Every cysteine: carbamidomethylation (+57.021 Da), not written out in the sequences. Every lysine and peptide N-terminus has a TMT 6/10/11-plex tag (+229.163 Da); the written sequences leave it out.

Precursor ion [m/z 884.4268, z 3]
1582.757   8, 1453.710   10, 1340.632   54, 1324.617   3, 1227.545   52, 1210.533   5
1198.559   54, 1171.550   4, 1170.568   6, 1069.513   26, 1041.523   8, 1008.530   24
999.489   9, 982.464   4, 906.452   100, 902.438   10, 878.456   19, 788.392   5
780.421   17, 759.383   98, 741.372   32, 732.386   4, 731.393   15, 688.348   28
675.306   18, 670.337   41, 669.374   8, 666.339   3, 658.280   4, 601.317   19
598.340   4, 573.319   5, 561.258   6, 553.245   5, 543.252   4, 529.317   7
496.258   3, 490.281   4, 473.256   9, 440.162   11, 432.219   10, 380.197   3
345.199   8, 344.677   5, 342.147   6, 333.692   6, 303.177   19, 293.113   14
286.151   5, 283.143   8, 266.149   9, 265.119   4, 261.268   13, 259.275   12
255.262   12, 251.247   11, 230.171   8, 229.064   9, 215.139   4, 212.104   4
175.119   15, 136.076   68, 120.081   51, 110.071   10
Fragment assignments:
m/z 175.12: y1
m/z 303.18: y2
m/z 432.22: y3
m/z 561.26: y4
m/z 675.31: y5
m/z 788.39: y6
m/z 902.44: y7
m/z 999.49: y8
m/z 1227.55: y10
m/z 1340.63: y11
m/z 1453.71: y12
m/z 1582.76: y13
m/z 982.46: y16²⁺
m/z 345.20: b1
m/z 473.26: b2
m/z 601.32: b3
m/z 688.35: b4
m/z 759.38: b5
m/z 906.45: b6
m/z 1069.51: b7
m/z 1198.56: b8
m/z 286.15: y2-NH3
m/z 543.25: y4-H2O
m/z 658.28: y5-NH3
m/z 670.34: b4-H2O
m/z 741.37: b5-H2O
m/z 573.32: a3
m/z 731.39: a5
m/z 878.46: a6
m/z 1041.52: a7
m/z 1170.57: a8
m/z 212.10: internal-PN
m/z 229.06: internal-N(-17.03)M
m/z 265.12: internal-YE-CO
m/z 293.11: internal-YE
m/z 342.15: internal-LN(-17.03)M
m/z 440.16: internal-N(-17.03)MPN
m/z 120.08: imm. F
m/z 136.08: imm. Y
m/z 230.17: tag ion
Sequence: DQQSAFYEILN(-17.03)MPNLNEEQR (0.70)
Neutral mass: 2650.259 Da

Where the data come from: The sample originates from Mus musculus. Experimental condition: material: small intestinal organoids. The digest was prepared with trypsin. Data acquired on Orbitrap Exploris 480.